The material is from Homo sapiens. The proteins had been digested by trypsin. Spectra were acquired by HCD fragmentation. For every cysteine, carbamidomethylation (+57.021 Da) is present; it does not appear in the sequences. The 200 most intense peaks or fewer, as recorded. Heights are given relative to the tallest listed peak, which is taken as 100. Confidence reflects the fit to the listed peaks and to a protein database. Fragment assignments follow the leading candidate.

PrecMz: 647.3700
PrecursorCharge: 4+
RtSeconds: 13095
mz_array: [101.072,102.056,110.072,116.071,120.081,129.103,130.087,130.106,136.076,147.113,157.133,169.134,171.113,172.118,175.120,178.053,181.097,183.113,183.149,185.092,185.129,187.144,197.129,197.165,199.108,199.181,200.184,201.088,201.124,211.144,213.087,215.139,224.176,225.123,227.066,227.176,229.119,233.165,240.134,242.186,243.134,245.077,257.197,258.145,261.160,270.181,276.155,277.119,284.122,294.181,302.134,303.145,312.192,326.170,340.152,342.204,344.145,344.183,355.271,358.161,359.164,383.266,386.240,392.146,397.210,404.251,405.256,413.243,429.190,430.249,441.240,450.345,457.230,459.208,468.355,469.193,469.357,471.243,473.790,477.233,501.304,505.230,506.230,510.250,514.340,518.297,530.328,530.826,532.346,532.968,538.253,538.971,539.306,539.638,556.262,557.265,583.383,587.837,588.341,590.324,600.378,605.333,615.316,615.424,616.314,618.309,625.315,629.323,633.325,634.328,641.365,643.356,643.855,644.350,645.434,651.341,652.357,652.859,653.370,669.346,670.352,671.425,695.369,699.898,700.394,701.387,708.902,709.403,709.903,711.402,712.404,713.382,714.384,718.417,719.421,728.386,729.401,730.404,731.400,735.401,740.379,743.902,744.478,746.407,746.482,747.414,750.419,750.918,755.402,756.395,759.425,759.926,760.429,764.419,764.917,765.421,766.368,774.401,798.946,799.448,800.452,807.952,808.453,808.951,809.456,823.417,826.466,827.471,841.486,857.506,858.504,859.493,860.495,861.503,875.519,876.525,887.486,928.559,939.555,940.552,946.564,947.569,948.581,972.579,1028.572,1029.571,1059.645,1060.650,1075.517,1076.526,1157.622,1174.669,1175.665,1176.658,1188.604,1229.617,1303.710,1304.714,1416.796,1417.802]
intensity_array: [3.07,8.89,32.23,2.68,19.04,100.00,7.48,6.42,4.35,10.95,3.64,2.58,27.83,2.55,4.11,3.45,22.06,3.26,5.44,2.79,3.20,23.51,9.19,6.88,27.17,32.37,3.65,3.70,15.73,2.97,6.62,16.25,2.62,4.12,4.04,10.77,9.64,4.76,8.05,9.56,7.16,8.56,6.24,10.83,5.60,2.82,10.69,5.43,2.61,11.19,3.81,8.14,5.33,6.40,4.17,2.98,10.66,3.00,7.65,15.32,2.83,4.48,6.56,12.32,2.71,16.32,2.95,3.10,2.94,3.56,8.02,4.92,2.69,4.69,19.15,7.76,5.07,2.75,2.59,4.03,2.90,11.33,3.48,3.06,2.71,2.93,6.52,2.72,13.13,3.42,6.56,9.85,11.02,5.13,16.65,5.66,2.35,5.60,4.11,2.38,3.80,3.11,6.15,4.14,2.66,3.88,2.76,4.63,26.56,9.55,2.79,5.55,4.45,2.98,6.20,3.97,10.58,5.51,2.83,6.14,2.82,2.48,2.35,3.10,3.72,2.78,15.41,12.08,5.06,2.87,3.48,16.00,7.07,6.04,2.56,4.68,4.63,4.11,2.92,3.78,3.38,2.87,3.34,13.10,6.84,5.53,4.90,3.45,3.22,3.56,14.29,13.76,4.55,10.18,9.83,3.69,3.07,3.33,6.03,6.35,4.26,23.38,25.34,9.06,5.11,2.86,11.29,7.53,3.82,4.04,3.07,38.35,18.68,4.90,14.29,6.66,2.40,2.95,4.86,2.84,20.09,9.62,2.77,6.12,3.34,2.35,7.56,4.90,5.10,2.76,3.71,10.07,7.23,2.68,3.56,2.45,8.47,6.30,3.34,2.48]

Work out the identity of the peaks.
147.113 y1 +K; 276.155 y2 +E; 404.251 y3 +K; 532.346 y4 +K; 645.434 y5 +L; 746.482 y6 +T; 875.519 y7 +E; 946.564 y8 +A; 1059.645 y9 +L; 530.328 y9 2+; 1174.669 y10 +D; 587.837 y10 2+; 1303.710 y11 +E; 652.357 y11 2+; 1416.796 y12 +L; 708.902 y12 2+; 759.425 y13 2+ +T; 807.952 y14 2+ +P; 538.971 y14 3+; 227.176 b2 +LI; 355.271 b3 +K; 468.355 b4 +I; 615.424 b5 +F; 859.493 b7 +ED; 430.249 b7 2+; 972.579 b8 +I; 764.419 b13 2+; 129.103 y1-H2O; 130.087 y1-NH3; 258.145 y2-H2O; 386.240 y3-H2O; 514.340 y4-H2O; 857.506 y7-H2O; 643.356 y11-H2O 2+; 699.898 y12-H2O 2+; 700.394 y12-NH3 2+; 750.419 y13-H2O 2+; 798.946 y14-H2O 2+; 169.134 b3-H2O 2+; 450.345 b4-H2O; 841.486 b7-H2O; 199.181 a2; 284.122 internal-AET-H2O; 294.181 internal-IPT-H2O; 302.134 internal-AET; 312.192 internal-IPT; 326.170 internal-DIP; 340.152 internal-EDI-H2O; 344.183 internal-TLE; 358.161 internal-EDI; 392.146 internal-FED; 459.208 internal-TLED; 471.243 internal-LEDL; 505.230 internal-IFED; 518.297 internal-KIFE; 556.262 internal-PTLED; 669.346 internal-PTLEDL; 102.056 imm E; 120.081 imm F; 130.106 y1-H2O M+1; 200.184 a2 M+1; 359.164 internal-EDI M+1; 405.256 y3 M+1; 469.357 b4 M+1; 506.230 internal-IFED M+1; 530.826 y9 2+ M+1; 539.306 y14 3+ M+1; 539.638 y14 3+ M+2; 557.265 internal-PTLED M+1; 588.341 y10 2+ M+1; 643.855 y11-H2O 2+ M+1; 652.859 y11 2+ M+1; 670.352 internal-PTLEDL M+1; 709.403 y12 2+ M+1; 709.903 y12 2+ M+2; 750.918 y13-H2O 2+ M+1; 759.926 y13 2+ M+1; 760.429 y13 2+ M+2; 764.917 b13 2+ M+1; 765.421 b13 2+ M+2; 799.448 y14-H2O 2+ M+1; 808.453 y14 2+ M+1; 808.951 y14 2+ M+2; 809.456 y14 2+ M+3; 858.504 y7-H2O M+1; 860.495 b7 M+1; 861.503 b7 M+2; 876.525 y7 M+1; 947.569 y8 M+1; 948.581 y8 M+2; 1060.650 y9 M+1; 1175.665 y10 M+1; 1176.658 y10 M+2; 1304.714 y11 M+1; 1417.802 y12 M+1

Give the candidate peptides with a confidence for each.
- LIKIFEDIPTLEDLAETLKKEK (0.99)

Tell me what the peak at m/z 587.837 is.
The signal at m/z 587.837 is annotated y10 2+: the last 10 residues (DLAETLKKEK), charge 2+.

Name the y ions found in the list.
y1, y2, y3, y4, y5, y6, y7, y8, y9, y10, y11, y12, y13 and y14.

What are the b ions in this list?
b2, b3, b4, b5, b7, b8 and b13.

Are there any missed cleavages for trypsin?
Missed cleavage count: 3; located after K3, K19 and K20.